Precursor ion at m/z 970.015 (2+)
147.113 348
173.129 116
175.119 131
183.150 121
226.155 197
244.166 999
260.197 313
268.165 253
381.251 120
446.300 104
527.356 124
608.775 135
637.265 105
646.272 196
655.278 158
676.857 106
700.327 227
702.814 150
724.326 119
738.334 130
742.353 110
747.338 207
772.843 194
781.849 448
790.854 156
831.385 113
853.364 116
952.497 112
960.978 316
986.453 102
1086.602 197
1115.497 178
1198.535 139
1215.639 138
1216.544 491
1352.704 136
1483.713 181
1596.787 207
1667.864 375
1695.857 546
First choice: RLEGEDSAQETPIGLVPK 0.90
Calculated monoisotopic mass: 1938.0058 Da; Intensity explained: 53%; Organism: Mus musculus
Explained peaks:
- 147.113: y1
- 226.155: y2-H2O
- 244.166: y2
- 268.165: PIG internal
- 381.251: PIGL internal
- 608.775: b11^2
- 700.327: b6
- 742.353: b14^2
- 986.453: b9
- 1115.497: b10
- 1198.535: b11-H2O
- 1216.544: b11
- 1483.713: b14
- 1596.787: b15
- 1667.864: a16
- 1695.857: b16

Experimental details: This sample is of Mus musculus origin. enzyme=trypsin. MS2 fragmentation method: HCD.